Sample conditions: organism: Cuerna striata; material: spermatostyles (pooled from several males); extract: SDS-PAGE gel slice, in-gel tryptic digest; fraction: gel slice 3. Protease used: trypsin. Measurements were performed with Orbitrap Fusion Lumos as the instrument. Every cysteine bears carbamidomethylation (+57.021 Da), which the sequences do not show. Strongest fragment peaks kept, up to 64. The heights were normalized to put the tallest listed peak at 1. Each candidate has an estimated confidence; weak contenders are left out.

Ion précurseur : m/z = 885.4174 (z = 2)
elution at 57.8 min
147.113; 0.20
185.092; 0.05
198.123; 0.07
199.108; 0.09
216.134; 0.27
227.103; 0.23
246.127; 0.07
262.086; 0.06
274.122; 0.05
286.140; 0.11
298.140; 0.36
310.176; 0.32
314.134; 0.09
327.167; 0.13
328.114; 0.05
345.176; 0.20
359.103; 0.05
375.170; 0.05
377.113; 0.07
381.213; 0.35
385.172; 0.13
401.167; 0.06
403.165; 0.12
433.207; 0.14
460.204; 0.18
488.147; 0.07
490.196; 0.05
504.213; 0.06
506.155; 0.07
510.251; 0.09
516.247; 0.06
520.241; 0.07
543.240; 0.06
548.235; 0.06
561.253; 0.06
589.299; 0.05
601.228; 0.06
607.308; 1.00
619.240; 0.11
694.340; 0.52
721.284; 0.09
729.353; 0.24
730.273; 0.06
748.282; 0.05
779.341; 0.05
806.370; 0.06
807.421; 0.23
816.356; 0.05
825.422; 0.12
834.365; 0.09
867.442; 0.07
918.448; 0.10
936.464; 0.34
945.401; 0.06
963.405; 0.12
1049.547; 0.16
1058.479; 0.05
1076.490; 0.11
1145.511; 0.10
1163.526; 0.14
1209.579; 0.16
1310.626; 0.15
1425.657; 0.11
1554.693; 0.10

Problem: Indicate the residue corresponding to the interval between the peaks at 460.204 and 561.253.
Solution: Measured gap 101.049 versus residue mass 101.048: a match to threonine (T).

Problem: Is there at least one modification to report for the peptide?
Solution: Nope.

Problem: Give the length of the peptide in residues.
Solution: Length: 15 residues.

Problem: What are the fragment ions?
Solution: 147.113 -> y1 | 185.092 -> internal SP | 198.123 -> b2-H2O | 199.108 -> b2-NH3 | 216.134 -> b2 | 227.103 -> internal PE | 246.127 -> internal CI-CO | 262.086 -> internal TC | 274.122 -> internal CI | 298.140 -> internal PEA | 310.176 -> y2 | 314.134 -> internal SPE | 327.167 -> b3-H2O | 345.176 -> b3 | 359.103 -> internal DTC-H2O | 375.170 -> internal TCI | 377.113 -> internal DTC | 381.213 -> y3 | 385.172 -> internal SPEA | 403.165 -> internal CIE | 460.204 -> b4 | 490.196 -> internal DTCI | 504.213 -> internal TCIE | 506.155 -> internal EDTC | 510.251 -> y4 | 516.247 -> internal CIEL | 543.240 -> b5-H2O | 561.253 -> b5 | 589.299 -> y5-H2O | 607.308 -> y5 | 694.340 -> y6 | 721.284 -> b6 | 806.370 -> a7 | 807.421 -> y7 | 816.356 -> b7-H2O | 834.365 -> b7 | 918.448 -> y8-H2O | 936.464 -> y8 | 945.401 -> b8-H2O | 963.405 -> b8 | 1049.547 -> y9 | 1058.479 -> b9-H2O | 1076.490 -> b9 | 1145.511 -> b10-H2O | 1163.526 -> b10 | 1209.579 -> y10 | 1310.626 -> y11 | 1425.657 -> y12 | 1554.693 -> y13

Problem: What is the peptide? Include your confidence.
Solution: SKEDTCIELSPEAYK, almost certain, 99%

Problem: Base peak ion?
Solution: The signal at m/z 607.308 is annotated y5: the last 5 residues (PEAYK), charge 1+.